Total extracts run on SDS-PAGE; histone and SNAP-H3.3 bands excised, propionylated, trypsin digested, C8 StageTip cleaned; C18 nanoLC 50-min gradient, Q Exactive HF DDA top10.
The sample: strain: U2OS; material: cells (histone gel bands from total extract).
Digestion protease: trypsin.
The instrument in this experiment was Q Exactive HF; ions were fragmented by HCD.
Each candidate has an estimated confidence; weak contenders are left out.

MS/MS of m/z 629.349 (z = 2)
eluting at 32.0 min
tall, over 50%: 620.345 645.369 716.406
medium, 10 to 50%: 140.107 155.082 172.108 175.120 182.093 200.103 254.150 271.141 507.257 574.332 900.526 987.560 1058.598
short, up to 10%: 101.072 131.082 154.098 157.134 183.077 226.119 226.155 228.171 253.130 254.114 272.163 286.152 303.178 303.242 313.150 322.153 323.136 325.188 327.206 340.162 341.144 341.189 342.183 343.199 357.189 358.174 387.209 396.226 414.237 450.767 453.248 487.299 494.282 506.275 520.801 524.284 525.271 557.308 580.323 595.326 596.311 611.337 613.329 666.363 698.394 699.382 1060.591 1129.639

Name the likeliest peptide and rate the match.
QAASK[Propionyl]AASK[Propionyl]QR
Confidence: highly likely, 90%
Other candidates: -

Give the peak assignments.
101.07 a1, 172.11 a2, 175.12 y1, 182.09 b2-H2O, 183.08 b2-NH3, 200.10 b2, 253.13 b3-H2O, 254.11 b3-NH3, 254.15 int(SK[Propionyl]-H2O), 271.14 b3, 272.16 int(SK[Propionyl]), 286.15 y2-NH3, 303.18 y2, 325.19 int(ASK[Propionyl]-H2O), 327.21 int(K[Propionyl]AA), 340.16 b4-H2O, 341.14 b4-NH3, 343.20 int(ASK[Propionyl]), 358.17 b4, 414.24 int(AASK[Propionyl]), 450.77 y7²⁺, 487.30 y3, 494.28 y8²⁺, 520.80 y9-H2O²⁺, 524.28 b5-H2O, 525.27 b5-NH3, 557.31 y4-NH3, 574.33 y4, 595.33 b6-H2O, 596.31 b6-NH3, 613.33 b6, 620.35 precursor-H2O²⁺, 645.37 y5, 666.36 b7-H2O, 698.39 y6-H2O, 699.38 y6-NH3, 716.41 y6, 900.53 y7, 987.56 y8, 1058.60 y9, 1129.64 y10

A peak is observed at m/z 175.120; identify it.
At m/z 175.120: y1, corresponding to the last residue (R), charge 1+.

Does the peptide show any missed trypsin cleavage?
No missed cleavages.